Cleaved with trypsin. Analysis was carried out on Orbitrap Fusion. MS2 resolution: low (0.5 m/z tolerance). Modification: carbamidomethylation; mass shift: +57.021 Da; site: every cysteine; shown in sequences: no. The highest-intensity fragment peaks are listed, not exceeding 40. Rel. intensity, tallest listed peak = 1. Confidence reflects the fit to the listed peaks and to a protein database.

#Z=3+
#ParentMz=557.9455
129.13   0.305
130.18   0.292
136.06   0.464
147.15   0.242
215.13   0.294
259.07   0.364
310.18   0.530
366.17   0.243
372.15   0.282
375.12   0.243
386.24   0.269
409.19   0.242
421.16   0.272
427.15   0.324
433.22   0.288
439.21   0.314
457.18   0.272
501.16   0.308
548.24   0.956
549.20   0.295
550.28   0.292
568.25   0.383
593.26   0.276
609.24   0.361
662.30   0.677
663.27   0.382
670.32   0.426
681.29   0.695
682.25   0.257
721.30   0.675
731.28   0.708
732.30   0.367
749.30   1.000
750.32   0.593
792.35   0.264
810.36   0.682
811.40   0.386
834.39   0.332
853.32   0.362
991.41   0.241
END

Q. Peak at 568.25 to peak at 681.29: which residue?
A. Between the peaks lies a gap of 113.04, matching leucine or isoleucine (L/I), for which the residue mass is 113.08.

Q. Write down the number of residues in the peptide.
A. Peptide length = 13 residues.

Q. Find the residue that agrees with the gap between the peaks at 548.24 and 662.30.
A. The distance between the peaks is 114.06, which fits the residue mass of asparagine (N), 114.04.

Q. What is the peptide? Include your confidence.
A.
  RLYDNSLELEEYK: almost certain

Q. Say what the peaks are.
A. y(1) (147.15); y(2) (310.18); y(3) (439.21); y(4) (568.25); y(5) (681.29); y(6) (810.36); b(3) (433.22); b(4) (548.24); b(5) (662.30); b(6) (749.30); b(6)²⁺ (375.12); b(8) (991.41); y(3)-H2O (421.16); y(6)-H2O (792.35); b(6)-H2O²⁺ (366.17); a(1) or y(1)-H2O (129.13); Y immonium (136.06); b(4) iso1 (549.20); b(5) iso1 (663.27); y(5) iso1 (682.25); b(6) iso1 (750.32); y(6) iso1 (811.40)

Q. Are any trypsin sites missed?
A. 1 (after R1).

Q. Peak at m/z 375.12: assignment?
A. m/z 375.12 is assigned as b(6)²⁺, that is, the first 6 residues (RLYDNS), charge 2+.

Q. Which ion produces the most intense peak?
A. What appears at m/z 749.30 is b(6), namely the first 6 residues (RLYDNS), charge 1+.